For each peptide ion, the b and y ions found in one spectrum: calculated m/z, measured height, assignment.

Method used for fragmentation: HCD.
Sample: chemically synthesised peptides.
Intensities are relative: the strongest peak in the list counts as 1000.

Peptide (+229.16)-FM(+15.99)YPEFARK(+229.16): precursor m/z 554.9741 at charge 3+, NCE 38
266.692 / 30 <y2(2+)>
302.211 / 60 <y3(2+)>
375.745 / 1000 <y4(2+)>
376.276 / 380 <y1>
377.239 / 300 <b1>
488.793 / 330 <y6(2+)>
524.274 / 230 <b2>
570.324 / 400 <y7(2+)>
603.414 / 30 <y3>
643.842 / 50 <y8(2+)>
687.337 / 230 <b3>
750.482 / 30 <y4>
879.525 / 20 <y5>
913.433 / 130 <b5>
976.578 / 160 <y6>
1139.641 / 30 <y7>
1286.677 / 80 <y8>

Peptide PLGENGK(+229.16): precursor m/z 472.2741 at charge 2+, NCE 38
211.144 / 270 <b2>
268.166 / 220 <b3>
376.276 / 130 <y1>
397.208 / 80 <b4>
433.297 / 570 <y2>
547.340 / 510 <y3>
676.383 / 150 <y4>
733.404 / 1000 <y5>
846.488 / 120 <y6>

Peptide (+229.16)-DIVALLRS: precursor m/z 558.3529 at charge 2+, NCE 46
106.050 / 10 <y1>
262.151 / 60 <y2>
345.197 / 510 <b1>
375.235 / 40 <y3>
458.281 / 490 <b2>
488.319 / 40 <y4>
557.350 / 700 <b3>
559.356 / 70 <y5>
628.387 / 1000 <b4>
658.425 / 60 <y6>
741.471 / 220 <b5>
771.509 / 210 <y7>
854.555 / 30 <b6>

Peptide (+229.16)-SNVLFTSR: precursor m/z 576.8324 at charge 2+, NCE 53
175.119 / 510 <y1>
262.151 / 120 <y2>
317.202 / 280 <b1>
363.199 / 60 <y3>
431.245 / 1000 <b2>
510.267 / 40 <y4>
530.314 / 520 <b3>
623.351 / 20 <y5>
643.398 / 110 <b4>

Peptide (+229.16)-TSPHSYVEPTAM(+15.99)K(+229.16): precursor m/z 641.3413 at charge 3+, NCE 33
326.684 / 606 <b4(2+)>
348.202 / 61 <y4(2+)>
370.200 / 939 <b5(2+)>
376.276 / 364 <y1>
396.728 / 788 <y5(2+)>
418.250 / 151 <b2>
451.732 / 1000 <b6(2+)>
501.266 / 849 <b7(2+)>
523.311 / 182 <y2>
565.788 / 909 <b8(2+)>
594.348 / 151 <y3>
652.362 / 273 <b4>
695.396 / 151 <y4>
739.394 / 121 <b5>
792.449 / 909 <y5>
902.457 / 121 <b6>
921.491 / 273 <y6>
1020.560 / 121 <y7>
1130.568 / 182 <b8>

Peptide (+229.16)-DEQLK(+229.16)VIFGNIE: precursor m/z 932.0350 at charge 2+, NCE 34
148.060 / 30 <y1>
261.145 / 80 <y2>
345.197 / 380 <b1>
375.187 / 10 <y3>
474.240 / 200 <b2>
579.277 / 20 <y5>
586.358 / 1000 <b6(2+)>
602.298 / 200 <b3>
642.900 / 820 <b7(2+)>
715.382 / 130 <b4>
716.434 / 340 <b8(2+)>
744.945 / 220 <b9(2+)>
801.966 / 730 <b10(2+)>
858.508 / 150 <b11(2+)>
1072.640 / 80 <b5>
1148.688 / 30 <y8>
1171.709 / 60 <b6>
1261.772 / 20 <y9>
1284.793 / 40 <b7>
1389.830 / 10 <y10>
1431.861 / 10 <b8>
1518.873 / 20 <y11>

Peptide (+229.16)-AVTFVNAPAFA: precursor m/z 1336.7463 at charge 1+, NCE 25
301.207 / 20 <b1>
400.276 / 70 <b2>
405.213 / 60 <y4>
476.250 / 10 <y5>
501.323 / 80 <b3>
648.392 / 180 <b4>
747.460 / 350 <b5>
861.503 / 380 <b6>
932.540 / 1000 <b7>
1029.593 / 20 <b8>
1100.630 / 100 <b9>
1247.699 / 140 <b10>

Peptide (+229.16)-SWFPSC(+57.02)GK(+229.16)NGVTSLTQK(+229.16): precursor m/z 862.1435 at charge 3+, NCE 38
317.202 / 780 <b1>
376.276 / 810 <y1>
503.282 / 880 <b2>
605.382 / 320 <y3>
650.350 / 990 <b3>
704.876 / 180 <b8(2+)>
718.466 / 170 <y4>
761.897 / 150 <b9(2+)>
790.408 / 270 <b10(2+)>
795.983 / 120 <y11(2+)>
805.498 / 260 <y5>
839.942 / 350 <b11(2+)>
875.998 / 140 <y12(2+)>
890.466 / 170 <b12(2+)>
906.546 / 480 <y6>
919.514 / 150 <y13(2+)>
933.982 / 120 <b13(2+)>
968.040 / 1000 <y14(2+)>
1041.048 / 100 <b15(2+)>
1041.575 / 200 <y15(2+)>
1062.636 / 180 <y8>
1134.614 / 130 <y16(2+)>
1176.679 / 130 <y9>

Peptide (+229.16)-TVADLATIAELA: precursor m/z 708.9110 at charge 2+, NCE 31
203.139 / 274 <y2>
501.323 / 59 <b3>
616.350 / 333 <b4>
617.350 / 59 <y6>
729.434 / 314 <b5>
800.472 / 588 <b6>
801.472 / 196 <y8>
901.519 / 1000 <b7>
1014.603 / 196 <b8>
1085.640 / 157 <b9>
1214.683 / 196 <b10>

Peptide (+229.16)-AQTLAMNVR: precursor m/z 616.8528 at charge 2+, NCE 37
175.119 / 940 <y1>
274.187 / 100 <y2>
301.207 / 360 <b1>
388.230 / 100 <y3>
429.266 / 320 <b2>
519.271 / 50 <y4>
530.314 / 490 <b3>
590.308 / 190 <y5>
643.398 / 530 <b4>
703.392 / 140 <y6>
714.435 / 1000 <b5>
804.440 / 190 <y7>
845.475 / 320 <b6>
932.498 / 360 <y8>
959.518 / 400 <b7>